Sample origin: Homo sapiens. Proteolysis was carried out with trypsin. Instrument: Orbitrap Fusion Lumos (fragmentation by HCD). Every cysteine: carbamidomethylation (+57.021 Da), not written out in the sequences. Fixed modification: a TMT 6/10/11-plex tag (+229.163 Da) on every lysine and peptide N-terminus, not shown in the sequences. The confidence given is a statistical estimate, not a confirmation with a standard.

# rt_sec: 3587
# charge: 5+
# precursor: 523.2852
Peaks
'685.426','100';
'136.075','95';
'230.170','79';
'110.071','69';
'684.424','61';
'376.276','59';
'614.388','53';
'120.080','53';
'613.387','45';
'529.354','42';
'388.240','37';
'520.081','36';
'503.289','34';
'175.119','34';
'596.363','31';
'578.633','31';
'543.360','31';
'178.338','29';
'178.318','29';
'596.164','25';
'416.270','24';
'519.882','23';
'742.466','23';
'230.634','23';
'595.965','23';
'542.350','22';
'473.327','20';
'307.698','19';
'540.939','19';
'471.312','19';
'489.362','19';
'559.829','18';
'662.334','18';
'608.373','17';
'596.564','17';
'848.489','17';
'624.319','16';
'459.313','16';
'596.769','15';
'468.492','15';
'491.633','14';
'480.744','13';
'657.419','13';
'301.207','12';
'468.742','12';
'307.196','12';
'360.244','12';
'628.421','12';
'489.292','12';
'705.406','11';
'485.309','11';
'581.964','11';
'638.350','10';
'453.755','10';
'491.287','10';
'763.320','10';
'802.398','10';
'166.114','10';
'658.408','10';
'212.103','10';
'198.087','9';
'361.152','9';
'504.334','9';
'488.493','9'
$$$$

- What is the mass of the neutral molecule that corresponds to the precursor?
  It is 2611.390 Da, since (m/z − 1.00728) × 5 gives that value.

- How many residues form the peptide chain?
  Residues: 19.

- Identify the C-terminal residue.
  Arginine, symbol R.

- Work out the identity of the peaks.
  y1 +R (175.119), y2(2+) +R (166.114), y3(2+) +E (230.634), y7(2+) (480.744), y12(3+) (540.939), y13(3+) +L (578.633), y14(3+) +H (624.319), y15(3+) +N (662.334), b2 +VS (416.270), b3 +I (529.354), b4 +V (628.421), b5 +N (742.466), y12-NH3(2+) (802.398), prec-NH3(5+) (519.882), internal LEFL (503.289), imm H (110.071), imm F (120.080), cleaved tag (230.170), prec-NH3(5+) isotope (520.081)

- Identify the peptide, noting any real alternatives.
  VSIVNHLEFLRDEELEERR
Certainty: 0.99

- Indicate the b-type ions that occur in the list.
  b2, b3, b4 and b5.

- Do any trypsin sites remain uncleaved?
  2 in total, after R11 and R18.